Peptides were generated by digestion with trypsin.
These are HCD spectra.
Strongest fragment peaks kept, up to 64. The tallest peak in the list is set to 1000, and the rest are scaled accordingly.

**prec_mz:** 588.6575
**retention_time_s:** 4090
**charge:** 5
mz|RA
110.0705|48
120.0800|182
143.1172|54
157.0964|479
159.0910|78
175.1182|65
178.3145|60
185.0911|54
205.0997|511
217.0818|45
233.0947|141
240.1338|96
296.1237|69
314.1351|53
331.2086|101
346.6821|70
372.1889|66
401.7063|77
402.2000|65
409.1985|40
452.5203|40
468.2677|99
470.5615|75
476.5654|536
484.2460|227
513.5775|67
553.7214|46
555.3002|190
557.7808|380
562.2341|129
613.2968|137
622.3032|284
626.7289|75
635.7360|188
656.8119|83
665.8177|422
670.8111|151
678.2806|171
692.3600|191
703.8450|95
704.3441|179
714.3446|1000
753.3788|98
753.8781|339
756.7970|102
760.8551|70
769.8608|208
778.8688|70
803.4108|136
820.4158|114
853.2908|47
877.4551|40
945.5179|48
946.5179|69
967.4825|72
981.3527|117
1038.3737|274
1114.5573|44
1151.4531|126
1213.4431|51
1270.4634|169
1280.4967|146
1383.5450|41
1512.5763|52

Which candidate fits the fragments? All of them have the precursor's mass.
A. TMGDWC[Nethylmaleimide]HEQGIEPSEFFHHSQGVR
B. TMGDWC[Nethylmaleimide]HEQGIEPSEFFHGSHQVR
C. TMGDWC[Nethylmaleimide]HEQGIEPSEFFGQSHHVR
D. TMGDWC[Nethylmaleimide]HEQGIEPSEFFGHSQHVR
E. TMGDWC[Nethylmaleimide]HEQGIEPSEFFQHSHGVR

Answer: E
b and y ions that find a matching peak: 20 for A, 19 for B, 19 for C, 19 for D and 24 for E.

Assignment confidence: very high
Assigned peaks:
110.0705,immonium H
120.0800,immonium F
157.0964,GV internal
159.0910,immonium W
175.1182,y1
185.0911,PS internal
205.0997,a2
217.0818,SE internal
233.0947,b2
296.1237,EPS-H2O internal
314.1351,EPS internal
331.2086,y3
346.6821,y6^2+
372.1889,y9^3+
401.7063,y7-H2O^2+
402.2000,y7-NH3^2+
468.2677,y4
476.5654,y12^3+
484.2460,y8^2+
555.3002,y5
557.7808,y9^2+
613.2968,y10-H2O^2+
622.3032,y10^2+
626.7289,b10-H2O^2+
635.7360,b10^2+
656.8119,y11-H2O^2+
665.8177,y11^2+
692.3600,y6
714.3446,y12^2+
756.7970,b12^2+
769.8608,y13-H2O^2+
778.8688,y13^2+
820.4158,y7
967.4825,y8
1114.5573,y9
1213.4431,b9
1270.4634,b10
1383.5450,b11
1512.5763,b12